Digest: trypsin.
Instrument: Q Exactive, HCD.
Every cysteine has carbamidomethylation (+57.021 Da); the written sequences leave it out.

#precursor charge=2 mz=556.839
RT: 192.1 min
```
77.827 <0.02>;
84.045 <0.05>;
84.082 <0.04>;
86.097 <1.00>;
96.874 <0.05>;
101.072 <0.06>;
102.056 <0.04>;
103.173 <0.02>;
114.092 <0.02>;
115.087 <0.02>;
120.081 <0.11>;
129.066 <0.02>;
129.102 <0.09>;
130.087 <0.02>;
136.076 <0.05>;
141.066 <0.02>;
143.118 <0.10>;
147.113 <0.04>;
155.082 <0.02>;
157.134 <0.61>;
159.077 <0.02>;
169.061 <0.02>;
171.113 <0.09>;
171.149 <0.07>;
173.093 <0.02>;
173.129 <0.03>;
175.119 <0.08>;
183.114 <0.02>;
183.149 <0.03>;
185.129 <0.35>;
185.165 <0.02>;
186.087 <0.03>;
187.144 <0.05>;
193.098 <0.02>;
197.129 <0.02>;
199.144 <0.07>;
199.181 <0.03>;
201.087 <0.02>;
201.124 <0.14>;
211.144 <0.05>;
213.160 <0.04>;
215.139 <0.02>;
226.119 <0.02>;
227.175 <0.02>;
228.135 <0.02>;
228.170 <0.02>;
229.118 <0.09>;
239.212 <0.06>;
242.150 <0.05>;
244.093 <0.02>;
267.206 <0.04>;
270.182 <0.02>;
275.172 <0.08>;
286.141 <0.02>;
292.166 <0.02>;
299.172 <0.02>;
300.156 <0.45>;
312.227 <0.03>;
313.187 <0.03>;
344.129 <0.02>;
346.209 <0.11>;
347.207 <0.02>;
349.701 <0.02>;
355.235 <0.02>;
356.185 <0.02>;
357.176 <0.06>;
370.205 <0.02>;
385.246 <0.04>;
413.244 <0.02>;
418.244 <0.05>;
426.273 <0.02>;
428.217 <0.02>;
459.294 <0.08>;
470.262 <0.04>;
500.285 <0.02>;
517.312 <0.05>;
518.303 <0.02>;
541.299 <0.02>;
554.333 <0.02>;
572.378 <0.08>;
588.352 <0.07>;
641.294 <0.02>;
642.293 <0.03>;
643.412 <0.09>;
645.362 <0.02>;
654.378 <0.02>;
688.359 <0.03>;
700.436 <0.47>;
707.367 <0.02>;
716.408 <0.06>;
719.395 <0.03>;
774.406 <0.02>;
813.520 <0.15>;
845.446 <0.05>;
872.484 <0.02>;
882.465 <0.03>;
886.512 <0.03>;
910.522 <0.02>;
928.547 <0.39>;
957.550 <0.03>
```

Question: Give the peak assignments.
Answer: 86.097 imm L/I, 157.134 a2, 700.436 y8, 300.156 b3, 928.547 y10, 185.129 b2, 813.520 y9, 201.124 y2-NH3, 346.209 y4, 143.118 internal LG-CO, 171.113 internal LG, 129.102 y1-H2O, 643.412 y7, 229.118 internal LD, 572.378 y6, 459.294 y5, 275.172 y3, 101.072 internal GA-CO, 357.176 internal DLGA, 242.150 internal LGA, 84.082 imm K-NH3, 385.246 a4, 147.113 y1, 470.262 b5, 313.187 internal IAGA, 199.181 internal LI-CO, 227.175 internal LI, 355.235 internal LGAL, 129.066 internal GA, 286.141 internal DLG, 541.299 b6, 654.378 b7, 413.244 b4, 130.087 y1-NH3

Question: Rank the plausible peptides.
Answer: ALDLGALIAGAK (very strong)